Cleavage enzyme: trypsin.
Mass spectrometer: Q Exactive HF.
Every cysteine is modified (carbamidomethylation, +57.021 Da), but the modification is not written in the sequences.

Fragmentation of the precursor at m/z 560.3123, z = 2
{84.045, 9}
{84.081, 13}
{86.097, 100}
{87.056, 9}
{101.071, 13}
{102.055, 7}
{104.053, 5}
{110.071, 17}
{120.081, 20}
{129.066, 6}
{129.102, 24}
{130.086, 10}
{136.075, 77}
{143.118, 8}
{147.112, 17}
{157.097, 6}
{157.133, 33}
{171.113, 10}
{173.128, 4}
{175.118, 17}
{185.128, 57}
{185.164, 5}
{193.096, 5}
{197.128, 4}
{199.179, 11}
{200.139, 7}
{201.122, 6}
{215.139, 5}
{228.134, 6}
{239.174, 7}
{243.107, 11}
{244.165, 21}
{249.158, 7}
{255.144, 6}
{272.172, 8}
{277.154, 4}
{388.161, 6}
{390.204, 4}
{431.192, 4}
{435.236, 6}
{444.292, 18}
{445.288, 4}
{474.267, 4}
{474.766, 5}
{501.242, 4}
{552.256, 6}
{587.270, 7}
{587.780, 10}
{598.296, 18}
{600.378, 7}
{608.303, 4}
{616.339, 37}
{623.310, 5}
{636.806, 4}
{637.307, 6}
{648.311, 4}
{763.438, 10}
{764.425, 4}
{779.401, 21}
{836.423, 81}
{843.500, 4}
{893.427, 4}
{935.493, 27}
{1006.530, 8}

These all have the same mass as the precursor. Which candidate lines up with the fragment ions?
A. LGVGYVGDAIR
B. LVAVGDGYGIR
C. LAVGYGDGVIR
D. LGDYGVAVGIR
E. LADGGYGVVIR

Answer: C
Per candidate, the matched b and y ions number 4 for A, 3 for B, 9 for C, 4 for D and 5 for E.

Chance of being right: 0.99
Assignments:
imm(L/I): 86.097
internal-VG-CO: 129.102
imm(Y): 136.075
internal-AV-CO: 143.118
internal-VG: 157.097
a2: 157.133
internal-AV: 171.113
y1: 175.118
b2: 185.128
internal-AVG: 228.134
y7^2+: 390.204
y4: 444.292
y6: 616.339
y7: 779.401
y8: 836.423
y9: 935.493
y10: 1006.530